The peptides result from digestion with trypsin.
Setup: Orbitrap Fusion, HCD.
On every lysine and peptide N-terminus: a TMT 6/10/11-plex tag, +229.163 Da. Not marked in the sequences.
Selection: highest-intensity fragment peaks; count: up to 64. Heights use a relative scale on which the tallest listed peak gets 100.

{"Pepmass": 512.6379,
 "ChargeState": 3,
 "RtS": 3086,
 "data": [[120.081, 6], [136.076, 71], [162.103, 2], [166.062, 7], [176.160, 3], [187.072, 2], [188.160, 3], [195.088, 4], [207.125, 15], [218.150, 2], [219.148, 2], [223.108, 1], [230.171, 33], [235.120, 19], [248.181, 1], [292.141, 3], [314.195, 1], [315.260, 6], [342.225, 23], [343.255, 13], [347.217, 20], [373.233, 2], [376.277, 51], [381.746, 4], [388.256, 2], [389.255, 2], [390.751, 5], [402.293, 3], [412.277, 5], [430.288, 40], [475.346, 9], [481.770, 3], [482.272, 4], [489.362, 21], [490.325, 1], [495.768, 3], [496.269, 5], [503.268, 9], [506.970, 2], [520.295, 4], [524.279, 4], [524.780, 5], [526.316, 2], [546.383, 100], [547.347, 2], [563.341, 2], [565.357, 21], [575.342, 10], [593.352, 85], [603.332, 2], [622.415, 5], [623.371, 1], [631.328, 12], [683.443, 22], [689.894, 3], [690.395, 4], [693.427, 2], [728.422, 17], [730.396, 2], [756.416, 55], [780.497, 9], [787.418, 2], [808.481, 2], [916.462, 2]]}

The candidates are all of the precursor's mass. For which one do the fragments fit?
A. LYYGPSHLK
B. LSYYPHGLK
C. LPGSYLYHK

LSYYPHGLK (B). Totals of matched b and y ions: 4 for A, 13 for B and 3 for C.

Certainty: 99%
Peak assignments: y1 = 376.277, y2 = 489.362, y3 = 546.383, y4 = 683.443, y4^2 = 342.225, y5 = 780.497, y5^2 = 390.751, b1 = 343.255, b2 = 430.288, b3 = 593.352, b4 = 756.416, b6^2 = 495.768, b7^2 = 524.279, b2-H2O = 412.277, b3-H2O = 575.342, a1 = 315.260, a2 = 402.293, a3 = 565.357, a4 = 728.422, int. HG = 195.088, int. PH-CO = 207.125, int. PH = 235.120, int. PHG = 292.141, imm Y = 136.076, tag ion = 230.171